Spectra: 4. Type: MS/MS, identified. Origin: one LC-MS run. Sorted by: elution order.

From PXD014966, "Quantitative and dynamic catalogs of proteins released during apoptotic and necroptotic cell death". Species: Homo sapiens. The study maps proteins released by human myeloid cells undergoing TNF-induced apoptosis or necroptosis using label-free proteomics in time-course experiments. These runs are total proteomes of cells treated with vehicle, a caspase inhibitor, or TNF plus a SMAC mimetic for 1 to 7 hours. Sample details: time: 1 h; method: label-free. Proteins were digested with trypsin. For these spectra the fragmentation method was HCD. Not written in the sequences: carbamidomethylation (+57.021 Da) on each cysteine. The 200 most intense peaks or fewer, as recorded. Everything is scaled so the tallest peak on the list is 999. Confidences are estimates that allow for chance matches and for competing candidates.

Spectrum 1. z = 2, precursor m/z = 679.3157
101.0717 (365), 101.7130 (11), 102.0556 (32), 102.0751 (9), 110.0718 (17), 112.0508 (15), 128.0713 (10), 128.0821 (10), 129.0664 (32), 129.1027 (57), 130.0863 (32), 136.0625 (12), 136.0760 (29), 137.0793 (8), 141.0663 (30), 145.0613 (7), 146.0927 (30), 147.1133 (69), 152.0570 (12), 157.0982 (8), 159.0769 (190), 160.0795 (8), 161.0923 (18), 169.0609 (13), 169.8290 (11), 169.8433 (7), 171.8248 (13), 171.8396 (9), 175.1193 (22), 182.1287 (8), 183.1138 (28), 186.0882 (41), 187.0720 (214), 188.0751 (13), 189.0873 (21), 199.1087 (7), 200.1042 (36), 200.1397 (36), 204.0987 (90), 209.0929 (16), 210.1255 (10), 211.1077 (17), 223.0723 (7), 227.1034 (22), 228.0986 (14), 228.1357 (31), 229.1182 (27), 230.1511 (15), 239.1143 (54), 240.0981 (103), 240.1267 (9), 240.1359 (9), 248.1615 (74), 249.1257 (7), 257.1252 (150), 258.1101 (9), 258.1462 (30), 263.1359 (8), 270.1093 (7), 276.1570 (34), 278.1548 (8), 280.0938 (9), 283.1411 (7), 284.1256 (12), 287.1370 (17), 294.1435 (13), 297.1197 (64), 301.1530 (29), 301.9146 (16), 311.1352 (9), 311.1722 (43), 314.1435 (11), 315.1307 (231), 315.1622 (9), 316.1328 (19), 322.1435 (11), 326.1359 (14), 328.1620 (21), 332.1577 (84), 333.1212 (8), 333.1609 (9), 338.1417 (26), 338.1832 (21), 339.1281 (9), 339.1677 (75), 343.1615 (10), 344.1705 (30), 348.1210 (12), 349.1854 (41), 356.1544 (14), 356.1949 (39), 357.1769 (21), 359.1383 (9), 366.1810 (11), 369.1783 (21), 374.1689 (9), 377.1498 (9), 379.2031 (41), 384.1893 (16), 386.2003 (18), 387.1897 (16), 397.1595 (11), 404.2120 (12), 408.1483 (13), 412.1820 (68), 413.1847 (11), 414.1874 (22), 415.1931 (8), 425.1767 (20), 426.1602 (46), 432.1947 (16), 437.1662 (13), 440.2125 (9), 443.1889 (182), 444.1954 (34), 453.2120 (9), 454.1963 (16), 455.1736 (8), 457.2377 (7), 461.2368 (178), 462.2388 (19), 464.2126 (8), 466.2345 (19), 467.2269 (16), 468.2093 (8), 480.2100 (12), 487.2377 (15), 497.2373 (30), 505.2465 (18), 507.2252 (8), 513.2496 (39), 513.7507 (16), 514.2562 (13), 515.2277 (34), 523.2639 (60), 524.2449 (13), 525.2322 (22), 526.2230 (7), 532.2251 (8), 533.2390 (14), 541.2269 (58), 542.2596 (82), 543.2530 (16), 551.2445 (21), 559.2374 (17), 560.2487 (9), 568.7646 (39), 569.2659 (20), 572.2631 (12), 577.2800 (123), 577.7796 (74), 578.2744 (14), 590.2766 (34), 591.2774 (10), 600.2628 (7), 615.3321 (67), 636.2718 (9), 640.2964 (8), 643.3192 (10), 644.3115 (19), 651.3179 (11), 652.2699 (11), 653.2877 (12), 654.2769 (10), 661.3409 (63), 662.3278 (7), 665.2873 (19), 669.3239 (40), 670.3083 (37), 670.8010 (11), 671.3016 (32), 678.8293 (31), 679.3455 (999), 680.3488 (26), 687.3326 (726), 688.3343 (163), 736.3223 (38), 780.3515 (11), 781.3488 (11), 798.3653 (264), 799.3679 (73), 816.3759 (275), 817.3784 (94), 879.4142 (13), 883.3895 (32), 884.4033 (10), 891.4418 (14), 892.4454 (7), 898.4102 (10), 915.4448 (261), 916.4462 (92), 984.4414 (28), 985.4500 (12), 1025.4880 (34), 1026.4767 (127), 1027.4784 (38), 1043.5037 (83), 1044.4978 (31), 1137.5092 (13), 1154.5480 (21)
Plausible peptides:
  DAQQVEPEGQEK [confident]
Calculated monoisotopic mass: 1356.6157 Da
Cleavages seen: 10 of 11
Neutral mass: 1356.617 Da
Fragment matches:
- y6, 687.3326
- imm(Q), 101.0717
- y7, 816.3759
- y7-18, 798.3653
- y8, 915.4448
- b3, 315.1307
- b2, 187.0720
- a2, 159.0769
- b4, 443.1889
- y4, 461.2368
- y6 iso1, 688.3343
- QQ internal, 257.1252
- y9-17, 1026.4767
- y10-18(2+), 577.2800
- QE-18 internal, 240.0981
- y7 iso1, 817.3784
- y8 iso1, 916.4462
- y9, 1043.5037
- b5, 542.2596
- QVE-18 internal, 339.1677
- y10-18(2+) iso1, 577.7796
- y7-18 iso1, 799.3679
- y1, 147.1133
- PEGQ internal, 412.1820
- b3-18, 297.1197
- PEGQE internal, 541.2269
- y1-18, 129.1027
- b4-17, 426.1602
- GQ internal, 186.0882
- y6-18, 669.3239
- y9-18(2+), 513.2496
- QQV internal, 356.1949
- y9-17 iso1, 1027.4784
- prec-18(2+), 670.3083
- QV-28 internal, 200.1397
- AQ internal, 200.1042
- y5, 590.2766
- y9-18, 1025.4880
- y2, 276.1570
- b4 iso1, 444.1954
- imm(E), 102.0556
- y1-17, 130.0863
- b6, 671.3016
- y9 iso1, 1044.4978
- QV internal, 228.1357
- y6(2+), 344.1705
- y2-18, 258.1462
- VE internal, 229.1182
- EP internal, 227.1034
- b5-17, 525.2322
- AQQ internal, 328.1620
- QVE internal, 357.1769
- b4-18, 425.1767
- y4 iso1, 462.2388
- b3 iso1, 316.1328
- y3-18, 386.2003
- a3, 287.1370
- VE-18 internal, 211.1077
- y3-17, 387.1897
- EP-18 internal, 209.0929
- y9-18(2+) iso1, 513.7507
- b2 iso1, 188.0751
- b2-18, 169.0609
- y9-18(2+) iso2, 514.2562
- b5-18, 524.2449
- y3, 404.2120
- b6-18, 653.2877
- PEG internal, 284.1256
- PEGQ internal iso1, 413.1847
- prec-17(2+), 670.8010
- b6-17, 654.2769
- y5 iso1, 591.2774
- y8-17, 898.4102
- QE internal, 258.1101
- imm(Q) iso1, 102.0751
- a2 iso1, 160.0795
- a4, 415.1931
- EP-28 internal, 199.1087

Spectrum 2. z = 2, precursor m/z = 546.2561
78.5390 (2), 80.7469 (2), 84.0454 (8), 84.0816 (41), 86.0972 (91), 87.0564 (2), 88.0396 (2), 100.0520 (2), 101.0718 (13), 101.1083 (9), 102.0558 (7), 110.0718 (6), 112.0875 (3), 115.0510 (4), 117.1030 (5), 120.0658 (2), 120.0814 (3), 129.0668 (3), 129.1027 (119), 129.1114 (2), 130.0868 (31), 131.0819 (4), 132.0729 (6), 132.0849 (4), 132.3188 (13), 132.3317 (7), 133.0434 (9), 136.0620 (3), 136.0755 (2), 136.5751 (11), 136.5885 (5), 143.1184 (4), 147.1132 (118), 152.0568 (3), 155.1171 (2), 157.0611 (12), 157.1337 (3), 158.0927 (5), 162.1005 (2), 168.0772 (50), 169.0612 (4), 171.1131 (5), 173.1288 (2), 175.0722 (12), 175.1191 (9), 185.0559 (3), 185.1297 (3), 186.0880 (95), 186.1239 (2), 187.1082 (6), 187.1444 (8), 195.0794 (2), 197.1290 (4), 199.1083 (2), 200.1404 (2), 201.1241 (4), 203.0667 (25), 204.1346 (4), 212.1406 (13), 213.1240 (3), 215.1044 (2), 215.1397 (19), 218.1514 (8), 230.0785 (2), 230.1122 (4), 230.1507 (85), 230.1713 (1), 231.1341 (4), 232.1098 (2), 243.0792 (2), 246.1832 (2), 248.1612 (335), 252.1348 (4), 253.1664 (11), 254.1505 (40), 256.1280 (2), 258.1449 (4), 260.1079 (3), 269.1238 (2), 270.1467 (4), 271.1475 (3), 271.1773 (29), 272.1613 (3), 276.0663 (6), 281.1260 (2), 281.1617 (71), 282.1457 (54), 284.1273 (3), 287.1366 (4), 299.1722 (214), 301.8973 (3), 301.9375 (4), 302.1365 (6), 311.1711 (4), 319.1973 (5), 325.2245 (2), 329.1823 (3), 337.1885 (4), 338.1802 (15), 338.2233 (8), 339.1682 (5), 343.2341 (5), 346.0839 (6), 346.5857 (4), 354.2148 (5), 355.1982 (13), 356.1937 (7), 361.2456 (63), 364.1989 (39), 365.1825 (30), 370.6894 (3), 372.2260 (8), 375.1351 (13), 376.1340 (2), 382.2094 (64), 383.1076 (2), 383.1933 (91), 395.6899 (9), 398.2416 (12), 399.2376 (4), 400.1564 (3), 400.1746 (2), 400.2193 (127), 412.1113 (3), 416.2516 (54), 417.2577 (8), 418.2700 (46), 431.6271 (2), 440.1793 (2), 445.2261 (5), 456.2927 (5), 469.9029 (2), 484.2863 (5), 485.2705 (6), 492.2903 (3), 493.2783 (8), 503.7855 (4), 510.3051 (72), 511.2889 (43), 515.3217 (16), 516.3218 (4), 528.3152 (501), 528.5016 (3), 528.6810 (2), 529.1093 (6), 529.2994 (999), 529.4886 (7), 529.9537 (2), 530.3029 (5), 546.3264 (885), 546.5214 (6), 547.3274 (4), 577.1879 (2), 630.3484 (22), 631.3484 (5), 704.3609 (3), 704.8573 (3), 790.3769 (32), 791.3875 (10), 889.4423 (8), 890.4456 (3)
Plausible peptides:
  SDVCDVPTAK [probable]
Calculated monoisotopic mass: 1090.4965 Da
Cleavages seen: 8 of 9
Neutral mass: 1090.498 Da
Fragment matches:
- y1-18, 129.1027
- y1, 147.1132
- y4, 416.2516
- imm(K-17), 84.0816
- y7, 790.3769
- y1-17, 130.0868
- b2, 203.0667
- y6, 630.3484
- y5, 515.3217
- a2, 175.0722
- y4-18, 398.2416
- y7 iso1, 791.3875
- imm(C(cam)), 133.0434
- y7(2+), 395.6899
- imm(K), 101.1083
- y2, 218.1514
- y4 iso1, 417.2577
- y8, 889.4423
- b3, 302.1365
- y8(2+), 445.2261
- y3, 319.1973
- y6 iso1, 631.3484
- y5 iso1, 516.3218
- y2-17, 201.1241
- b2-18, 185.0559
- y8 iso1, 890.4456
- b3-18, 284.1273
- imm(D), 88.0396
- y2-18, 200.1404
- b5, 577.1879

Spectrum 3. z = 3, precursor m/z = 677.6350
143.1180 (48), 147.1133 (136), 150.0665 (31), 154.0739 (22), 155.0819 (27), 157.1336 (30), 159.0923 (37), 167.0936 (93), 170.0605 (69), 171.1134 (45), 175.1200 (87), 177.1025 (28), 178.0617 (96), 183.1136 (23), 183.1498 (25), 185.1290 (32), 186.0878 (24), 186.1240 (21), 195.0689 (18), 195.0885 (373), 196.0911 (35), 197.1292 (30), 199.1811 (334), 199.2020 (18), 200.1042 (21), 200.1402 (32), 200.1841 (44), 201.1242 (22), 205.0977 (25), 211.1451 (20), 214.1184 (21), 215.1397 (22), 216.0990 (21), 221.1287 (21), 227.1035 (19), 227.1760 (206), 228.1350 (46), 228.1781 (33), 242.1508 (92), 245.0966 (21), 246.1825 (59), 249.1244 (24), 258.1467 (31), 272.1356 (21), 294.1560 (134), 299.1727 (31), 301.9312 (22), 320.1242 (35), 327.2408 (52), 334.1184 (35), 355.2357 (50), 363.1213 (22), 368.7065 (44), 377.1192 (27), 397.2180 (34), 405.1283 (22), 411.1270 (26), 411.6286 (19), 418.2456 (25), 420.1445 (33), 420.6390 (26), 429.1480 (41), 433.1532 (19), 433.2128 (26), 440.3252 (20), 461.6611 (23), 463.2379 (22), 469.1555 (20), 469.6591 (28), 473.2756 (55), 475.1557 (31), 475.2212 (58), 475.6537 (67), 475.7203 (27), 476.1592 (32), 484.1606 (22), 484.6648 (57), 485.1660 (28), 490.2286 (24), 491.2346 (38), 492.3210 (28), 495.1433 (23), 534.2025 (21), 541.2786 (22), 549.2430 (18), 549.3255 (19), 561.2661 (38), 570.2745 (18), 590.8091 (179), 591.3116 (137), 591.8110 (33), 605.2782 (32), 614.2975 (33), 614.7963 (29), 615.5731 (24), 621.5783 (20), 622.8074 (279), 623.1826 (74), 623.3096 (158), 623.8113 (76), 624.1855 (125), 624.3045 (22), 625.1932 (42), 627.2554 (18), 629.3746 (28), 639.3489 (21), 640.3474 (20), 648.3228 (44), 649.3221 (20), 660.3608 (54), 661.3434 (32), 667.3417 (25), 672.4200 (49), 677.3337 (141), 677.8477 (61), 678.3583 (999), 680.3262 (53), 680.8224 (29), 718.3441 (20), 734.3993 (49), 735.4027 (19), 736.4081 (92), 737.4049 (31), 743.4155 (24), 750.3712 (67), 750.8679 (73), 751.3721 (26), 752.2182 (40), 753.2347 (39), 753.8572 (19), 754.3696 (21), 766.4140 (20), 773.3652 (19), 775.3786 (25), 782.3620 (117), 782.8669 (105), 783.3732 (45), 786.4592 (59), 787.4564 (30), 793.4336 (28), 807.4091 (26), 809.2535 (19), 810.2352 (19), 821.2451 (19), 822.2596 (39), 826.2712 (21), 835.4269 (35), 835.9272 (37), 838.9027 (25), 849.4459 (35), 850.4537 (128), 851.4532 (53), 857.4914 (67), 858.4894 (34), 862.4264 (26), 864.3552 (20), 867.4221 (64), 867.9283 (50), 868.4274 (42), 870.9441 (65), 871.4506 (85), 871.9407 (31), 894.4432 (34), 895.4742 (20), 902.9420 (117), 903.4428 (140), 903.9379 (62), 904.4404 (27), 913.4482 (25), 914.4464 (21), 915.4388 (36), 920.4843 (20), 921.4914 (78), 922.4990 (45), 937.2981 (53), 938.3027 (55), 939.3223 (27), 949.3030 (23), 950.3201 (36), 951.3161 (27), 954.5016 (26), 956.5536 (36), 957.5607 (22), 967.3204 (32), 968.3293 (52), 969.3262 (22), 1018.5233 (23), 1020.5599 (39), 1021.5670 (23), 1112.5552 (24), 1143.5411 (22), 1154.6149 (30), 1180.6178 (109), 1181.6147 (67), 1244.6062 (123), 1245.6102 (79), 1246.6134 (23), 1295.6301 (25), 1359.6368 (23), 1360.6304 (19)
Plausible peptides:
  GHVFEESQVAGTPM[Oxidation]FVVK and an iron(III) ion in place of three protons (+52.911 Da), position not fixed by the fragments [probable]
Neutral mass: 2029.883 Da
Fragment matches:
- b2, 195.0885
- y1, 147.1133
- b3, 294.1560
- a2, 167.0936
- y6, 736.4081
- b5, 623.1826
- b8-17(2+), 475.6537
- y2, 246.1825
- y3-18, 327.2408
- y6(2+), 368.7065
- b6, 752.2182
- b2 iso1, 196.0911
- b8-17(2+) iso1, 476.1592
- b8, 967.3204
- b8-18(2+), 475.1557
- y6 iso1, 737.4049
- y4, 492.3210
- a8, 939.3223
- b7-18(2+), 411.1270
- b8-18, 949.3030
- b8(2+), 484.1606
- y5, 639.3489
- b7-18(2+) iso1, 411.6286
- b7-18, 821.2451

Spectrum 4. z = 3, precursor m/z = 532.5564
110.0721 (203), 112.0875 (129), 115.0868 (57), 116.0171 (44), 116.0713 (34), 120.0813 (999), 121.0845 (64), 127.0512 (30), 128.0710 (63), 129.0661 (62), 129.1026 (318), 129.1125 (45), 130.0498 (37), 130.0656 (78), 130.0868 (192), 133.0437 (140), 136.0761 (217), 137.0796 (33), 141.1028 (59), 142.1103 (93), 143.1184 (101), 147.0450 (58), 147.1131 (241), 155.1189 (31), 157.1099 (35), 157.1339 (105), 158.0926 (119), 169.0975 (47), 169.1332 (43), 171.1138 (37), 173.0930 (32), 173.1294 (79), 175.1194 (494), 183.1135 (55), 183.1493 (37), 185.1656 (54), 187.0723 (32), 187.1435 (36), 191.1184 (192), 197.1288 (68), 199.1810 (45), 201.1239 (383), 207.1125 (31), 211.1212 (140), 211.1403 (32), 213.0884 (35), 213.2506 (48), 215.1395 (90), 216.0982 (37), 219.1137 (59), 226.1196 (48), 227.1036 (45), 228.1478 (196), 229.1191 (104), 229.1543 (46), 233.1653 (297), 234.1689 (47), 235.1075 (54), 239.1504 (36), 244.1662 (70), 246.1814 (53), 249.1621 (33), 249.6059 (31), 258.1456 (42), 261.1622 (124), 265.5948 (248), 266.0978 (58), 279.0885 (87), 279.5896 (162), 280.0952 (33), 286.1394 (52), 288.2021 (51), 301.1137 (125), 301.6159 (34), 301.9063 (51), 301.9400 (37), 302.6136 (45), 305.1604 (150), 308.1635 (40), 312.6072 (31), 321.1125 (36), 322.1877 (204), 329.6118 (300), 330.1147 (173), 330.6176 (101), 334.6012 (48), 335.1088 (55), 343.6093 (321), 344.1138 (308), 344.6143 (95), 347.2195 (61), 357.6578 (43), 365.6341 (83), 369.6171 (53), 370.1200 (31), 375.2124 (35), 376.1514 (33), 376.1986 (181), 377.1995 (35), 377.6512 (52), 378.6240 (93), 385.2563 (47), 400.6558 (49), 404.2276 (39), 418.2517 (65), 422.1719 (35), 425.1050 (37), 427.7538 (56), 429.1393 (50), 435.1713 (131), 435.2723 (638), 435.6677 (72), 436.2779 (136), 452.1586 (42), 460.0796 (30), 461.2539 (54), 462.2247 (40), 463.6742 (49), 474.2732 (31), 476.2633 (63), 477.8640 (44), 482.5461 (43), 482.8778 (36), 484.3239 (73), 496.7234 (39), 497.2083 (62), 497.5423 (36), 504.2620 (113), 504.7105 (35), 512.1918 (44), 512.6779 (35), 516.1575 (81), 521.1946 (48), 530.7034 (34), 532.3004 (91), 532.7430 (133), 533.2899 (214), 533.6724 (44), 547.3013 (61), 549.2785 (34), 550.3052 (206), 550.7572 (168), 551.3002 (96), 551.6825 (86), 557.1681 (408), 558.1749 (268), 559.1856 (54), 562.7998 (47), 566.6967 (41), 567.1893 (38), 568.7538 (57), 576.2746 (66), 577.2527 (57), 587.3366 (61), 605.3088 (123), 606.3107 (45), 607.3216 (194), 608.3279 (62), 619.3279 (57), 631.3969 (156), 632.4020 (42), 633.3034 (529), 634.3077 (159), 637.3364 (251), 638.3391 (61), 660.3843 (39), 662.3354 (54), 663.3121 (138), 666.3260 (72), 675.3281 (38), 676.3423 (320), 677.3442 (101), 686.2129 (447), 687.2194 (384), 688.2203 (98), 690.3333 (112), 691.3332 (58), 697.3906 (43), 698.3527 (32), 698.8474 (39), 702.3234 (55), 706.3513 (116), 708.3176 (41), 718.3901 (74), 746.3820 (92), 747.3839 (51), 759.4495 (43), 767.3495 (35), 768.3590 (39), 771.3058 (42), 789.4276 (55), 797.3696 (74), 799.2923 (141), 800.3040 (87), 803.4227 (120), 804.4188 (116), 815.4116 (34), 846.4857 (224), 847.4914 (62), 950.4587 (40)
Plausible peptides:
  ARFEELCSDLFR, carrying an iron(III) ion in place of three protons (+52.911 Da) at an undetermined site [probable]
Neutral mass: 1594.647 Da
Fragment matches:
- imm(F), 120.0813
- y3, 435.2723
- y1, 175.1194
- b5, 686.2129
- b4, 557.1681
- b5 iso1, 687.2194
- b5(2+), 343.6093
- b4 iso1, 558.1749
- y5, 637.3364
- y4, 550.3052
- y2, 322.1877
- b2, 228.1478
- y2-17, 305.1604
- b6, 799.2923
- imm(C(cam)), 133.0437
- b2-17, 211.1212
- y3 iso1, 436.2779
- imm(R-17), 112.0875
- y1-17, 158.0926
- b5 iso2, 688.2203
- b4(2+), 279.0885
- y6, 797.3696
- y3-17, 418.2517
- imm(F) iso1, 121.0845
- y5 iso1, 638.3391
- a3, 347.2195
- y5-18, 619.3279
- b5-18(2+), 334.6012
- imm(R), 129.1125
- a6, 771.3058
- b3, 375.2124
- y1-18, 157.1099